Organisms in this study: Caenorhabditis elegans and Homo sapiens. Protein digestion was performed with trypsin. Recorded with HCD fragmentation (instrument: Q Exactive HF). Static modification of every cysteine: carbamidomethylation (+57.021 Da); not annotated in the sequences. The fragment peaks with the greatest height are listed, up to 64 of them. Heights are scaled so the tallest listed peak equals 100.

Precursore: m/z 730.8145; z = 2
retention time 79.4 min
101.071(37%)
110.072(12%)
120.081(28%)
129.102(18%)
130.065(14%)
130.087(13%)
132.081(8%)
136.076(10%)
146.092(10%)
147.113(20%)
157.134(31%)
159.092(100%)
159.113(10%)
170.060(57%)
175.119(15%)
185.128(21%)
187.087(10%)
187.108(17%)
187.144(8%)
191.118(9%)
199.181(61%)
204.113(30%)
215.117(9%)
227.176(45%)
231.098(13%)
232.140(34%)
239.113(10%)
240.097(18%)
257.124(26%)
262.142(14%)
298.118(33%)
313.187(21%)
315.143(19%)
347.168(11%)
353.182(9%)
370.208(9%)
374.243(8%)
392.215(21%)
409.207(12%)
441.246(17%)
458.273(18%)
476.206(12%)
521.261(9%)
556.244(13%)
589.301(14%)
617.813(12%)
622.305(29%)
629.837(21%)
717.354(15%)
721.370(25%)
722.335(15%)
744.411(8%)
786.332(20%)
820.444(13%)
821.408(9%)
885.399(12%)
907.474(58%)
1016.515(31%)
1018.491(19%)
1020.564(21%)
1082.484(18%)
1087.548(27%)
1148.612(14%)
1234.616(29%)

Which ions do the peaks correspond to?
* 147.11 = y1 +K
* 262.14 = y2 +D
* 409.21 = y3 +F
* 556.24 = y4 +M(ox)
* 786.33 = y6 +TE
* 885.40 = y7 +V
* 315.14 = b2 +WQ
* 129.10 = y1-H2O
* 130.09 = y1-NH3
* 722.34 = y6-CH4SO
* 821.41 = y7-CH4SO
* 1082.48 = y9-CH4SO
* 298.12 = b2-NH3
* 101.07 = Imm-Q
* 120.08 = Imm-F
* 159.09 = Imm-W

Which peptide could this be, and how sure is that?
WQNM(ox)VTEM(ox)FDK [99%]

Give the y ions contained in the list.
y1, y2, y3, y4, y6 and y7.

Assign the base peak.
For m/z 159.092, the assignment is Imm-W: the immonium ion of tryptophan.